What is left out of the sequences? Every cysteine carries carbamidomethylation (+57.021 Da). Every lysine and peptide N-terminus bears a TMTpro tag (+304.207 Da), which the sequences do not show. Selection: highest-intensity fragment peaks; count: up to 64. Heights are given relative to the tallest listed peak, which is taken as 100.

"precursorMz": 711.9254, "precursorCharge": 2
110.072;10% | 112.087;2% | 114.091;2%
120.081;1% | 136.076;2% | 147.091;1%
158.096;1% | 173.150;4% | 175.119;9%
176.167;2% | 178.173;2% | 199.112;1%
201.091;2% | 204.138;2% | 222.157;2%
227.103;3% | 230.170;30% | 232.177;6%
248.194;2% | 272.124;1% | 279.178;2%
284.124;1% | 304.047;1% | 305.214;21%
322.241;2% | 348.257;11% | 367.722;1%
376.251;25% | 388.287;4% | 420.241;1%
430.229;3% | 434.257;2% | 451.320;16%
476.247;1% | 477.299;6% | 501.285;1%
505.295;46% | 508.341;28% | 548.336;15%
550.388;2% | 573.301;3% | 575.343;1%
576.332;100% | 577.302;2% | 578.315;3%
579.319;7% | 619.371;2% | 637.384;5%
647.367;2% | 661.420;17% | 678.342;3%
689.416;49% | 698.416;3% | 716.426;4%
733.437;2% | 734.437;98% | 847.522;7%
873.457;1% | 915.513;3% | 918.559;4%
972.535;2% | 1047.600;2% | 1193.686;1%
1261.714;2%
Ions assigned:
| m/z | ion |
|---|---|
| 451.32 | y1 +K |
| 508.34 | y2 +G |
| 637.38 | y3 +E |
| 734.44 | y4 +P |
| 367.72 | y4++ |
| 847.52 | y5 +I |
| 918.56 | y6 +A |
| 1047.60 | y7 +E |
| 376.25 | b1 +A |
| 505.30 | b2 +E |
| 576.33 | b3 +A |
| 689.42 | b4 +I |
| 915.51 | b6 +PE |
| 972.54 | b7 +G |
| 619.37 | y3-H2O |
| 716.43 | y4-H2O |
| 348.26 | a1 |
| 477.30 | a2 |
| 548.34 | a3 |
| 661.42 | a4 |
| 227.10 | internal-PE |
| 284.12 | internal-PEG |
| 305.21 | tag ion |
Best candidate: AEAIPEGK
Certainty: high, 99%
Theoretical neutral mass: 1421.8375 Da
Precursor error: -0.9 ppm
Share of listed intensity explained: 78%
Backbone bonds with an ion: 7 of 7
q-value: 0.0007
Taxon: Homo sapiens
Measured neutral mass: 1421.836 Da
Residues whose order the peaks leave open: none

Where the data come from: The sample comes from Homo sapiens. The sample: strain: HepaRG. The proteins underwent trypsin digestion.